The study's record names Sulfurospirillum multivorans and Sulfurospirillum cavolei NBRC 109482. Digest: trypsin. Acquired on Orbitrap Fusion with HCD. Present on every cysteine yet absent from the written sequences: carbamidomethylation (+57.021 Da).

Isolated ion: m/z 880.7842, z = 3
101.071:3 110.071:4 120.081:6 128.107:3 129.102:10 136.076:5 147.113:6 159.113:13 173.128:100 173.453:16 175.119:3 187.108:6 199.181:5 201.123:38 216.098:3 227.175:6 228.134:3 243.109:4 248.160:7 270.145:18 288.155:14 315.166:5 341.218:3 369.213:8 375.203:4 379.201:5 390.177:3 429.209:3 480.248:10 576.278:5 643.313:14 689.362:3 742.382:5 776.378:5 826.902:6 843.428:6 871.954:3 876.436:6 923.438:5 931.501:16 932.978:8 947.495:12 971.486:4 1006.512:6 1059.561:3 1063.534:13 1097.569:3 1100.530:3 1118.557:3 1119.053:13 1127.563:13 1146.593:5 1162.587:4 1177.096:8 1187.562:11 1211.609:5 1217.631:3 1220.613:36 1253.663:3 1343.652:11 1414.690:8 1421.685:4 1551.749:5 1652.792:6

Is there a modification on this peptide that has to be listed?
No, nothing to report.

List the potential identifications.
TVSVQNFLVTHAGVSEQTVYTMTK
Estimated probability: 0.99

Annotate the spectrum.
173.128 a2; 201.123 b2; 1220.613 y22++; 270.145 b3-H2O; 643.313 y5; 288.155 b3; 1063.534 y19++; 1119.053 y20-NH3++; 1127.563 y20++; 159.113 VS-CO internal; 1343.652 y12; 1187.562 y10; 480.248 y4; 129.102 y1-H2O; 1414.690 y13; 369.213 b4-H2O; 1177.096 y21++; 932.978 y17++; 248.160 y2; 187.108 VS internal; 843.428 y7; 147.113 y1; 1006.512 y18++; 120.081 immonium F; 876.436 y16++; 826.902 y15++; 1652.792 y15; 379.201 y3; 136.076 immonium Y; 742.382 y6; 315.166 SVQ internal; 1551.749 y14; 1211.609 y22-H2O++; 243.109 QN internal; 971.486 y8; 110.071 immonium H; 375.203 NFL internal; 228.134 VQ internal; 390.177 QNF internal; 1118.557 y20-H2O++; 1100.530 y9; 101.071 immonium Q; 429.209 SVQN internal

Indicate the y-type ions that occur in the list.
y1, y2, y3, y4, y5, y6, y7, y8, y9, y10, y12, y13, y14, y15, y16, y17, y18, y19, y20, y21 and y22.

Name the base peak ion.
Peak at m/z 173.128, assigned a2: the first 2 residues (TV), charge 1+, minus CO.

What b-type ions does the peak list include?
b2 and b3.